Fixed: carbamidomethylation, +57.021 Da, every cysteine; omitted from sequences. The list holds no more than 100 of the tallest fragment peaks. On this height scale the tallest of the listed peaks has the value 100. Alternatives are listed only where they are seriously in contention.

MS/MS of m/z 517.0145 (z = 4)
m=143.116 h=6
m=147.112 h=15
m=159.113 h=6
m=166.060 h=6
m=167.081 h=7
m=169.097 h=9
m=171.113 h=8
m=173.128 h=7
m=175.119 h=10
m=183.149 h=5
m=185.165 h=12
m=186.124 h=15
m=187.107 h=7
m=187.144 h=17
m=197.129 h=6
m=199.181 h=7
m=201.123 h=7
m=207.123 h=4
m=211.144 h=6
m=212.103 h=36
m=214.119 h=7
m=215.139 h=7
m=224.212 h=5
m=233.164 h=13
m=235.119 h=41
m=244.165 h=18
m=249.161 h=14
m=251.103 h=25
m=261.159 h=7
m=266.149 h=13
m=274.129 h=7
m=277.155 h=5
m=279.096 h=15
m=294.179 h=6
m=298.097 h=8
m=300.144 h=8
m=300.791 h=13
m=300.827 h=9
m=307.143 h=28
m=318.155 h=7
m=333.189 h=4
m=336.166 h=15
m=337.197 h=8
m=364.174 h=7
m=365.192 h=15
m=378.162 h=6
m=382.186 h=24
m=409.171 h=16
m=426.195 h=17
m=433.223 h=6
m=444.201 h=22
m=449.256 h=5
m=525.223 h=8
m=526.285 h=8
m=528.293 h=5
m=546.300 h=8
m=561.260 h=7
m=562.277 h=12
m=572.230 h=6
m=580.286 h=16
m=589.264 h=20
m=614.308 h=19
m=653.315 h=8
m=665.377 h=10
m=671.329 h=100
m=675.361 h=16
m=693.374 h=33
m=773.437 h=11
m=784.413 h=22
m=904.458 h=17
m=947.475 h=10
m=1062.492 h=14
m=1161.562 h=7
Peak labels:
| m/z | ion |
|---|---|
| 147.112 | y1 |
| 307.143 | y2 |
| 336.166 | y6²⁺ |
| 364.174 | b3-H2O |
| 365.192 | GGLH internal |
| 378.162 | VDY internal |
| 382.186 | b3 |
| 426.195 | PNVD internal |
| 444.201 | y3 |
| 546.300 | PHPTL internal |
| 562.277 | b5-H2O |
| 580.286 | b5 |
| 589.264 | PNVDY internal |
| 614.308 | y5 |
| 665.377 | a6 |
| 671.329 | y6 |
| 675.361 | b6-H2O |
| 693.374 | b6 |
| 784.413 | y7 |
| 904.458 | b8 |
| 947.475 | y8 |
| 1062.492 | y9 |
| 1161.562 | y10 |
Match: FPHPTLPNVDYIGGLHCK
Probability: 0.99
Modified residues: only the fixed ones
Observed mass: 2064.029 Da
Stretches of unproven order: F1-H3, P4-T5, P7-N8, G14-L15

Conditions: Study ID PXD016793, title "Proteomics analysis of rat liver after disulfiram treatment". The sample under study is from Rattus norvegicus. Experimental condition: strain: Sprague-Dawley; material: liver; treatment: none (standard diet alone); dose: 0 mg/kg body weight; medium: standard diet; time: 12 weeks. Digest: trypsin. Acquisition details: instrument Q Exactive, fragmentation HCD.